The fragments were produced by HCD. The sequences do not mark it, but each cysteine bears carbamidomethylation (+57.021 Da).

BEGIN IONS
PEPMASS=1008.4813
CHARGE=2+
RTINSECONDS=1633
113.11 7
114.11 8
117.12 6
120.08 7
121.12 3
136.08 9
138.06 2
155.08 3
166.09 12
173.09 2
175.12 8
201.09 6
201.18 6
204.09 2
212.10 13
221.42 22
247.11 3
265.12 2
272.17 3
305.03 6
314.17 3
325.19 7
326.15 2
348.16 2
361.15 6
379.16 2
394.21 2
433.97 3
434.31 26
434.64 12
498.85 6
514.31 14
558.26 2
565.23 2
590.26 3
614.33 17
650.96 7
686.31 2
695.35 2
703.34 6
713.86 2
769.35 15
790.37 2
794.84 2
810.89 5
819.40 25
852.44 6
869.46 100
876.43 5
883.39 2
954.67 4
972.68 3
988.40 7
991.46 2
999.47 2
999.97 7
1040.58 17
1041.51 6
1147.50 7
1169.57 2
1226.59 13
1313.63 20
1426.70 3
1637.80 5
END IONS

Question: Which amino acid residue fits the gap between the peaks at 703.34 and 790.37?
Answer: Here the gap is 87.03, a match for serine (S) with its residue mass of 87.03.

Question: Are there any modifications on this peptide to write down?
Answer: No modification to report.

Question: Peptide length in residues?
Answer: Peptide length = 19 residues.

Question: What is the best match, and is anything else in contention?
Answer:
* YTNPNLSGQGDPGSNPNKR, confident

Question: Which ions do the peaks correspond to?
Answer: 136.08 = Y immonium, 155.08 = int PG, 175.12 = y1, 212.10 = int NP, 247.11 = b2-18, 265.12 = b2, 325.19 = int PNL, 326.15 = int NPN, 361.15 = b3-18, 379.16 = b3, 514.31 = y4, 590.26 = b5, 686.31 = b6-17, 703.34 = b6, 713.86 = y14^2, 790.37 = b7, 810.89 = y16-17^2, 819.40 = y16^2, 852.44 = y8-17, 869.46 = y8, 876.43 = y17^2, 999.47 = parent-18^2, 999.97 = parent-17^2, 1041.51 = y10, 1147.50 = b11, 1169.57 = y11, 1226.59 = y12, 1313.63 = y13, 1426.70 = y14, 1637.80 = y16

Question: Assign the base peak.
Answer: It is y8 at m/z 869.46: the last 8 residues (PGSNPNKR), charge 1+.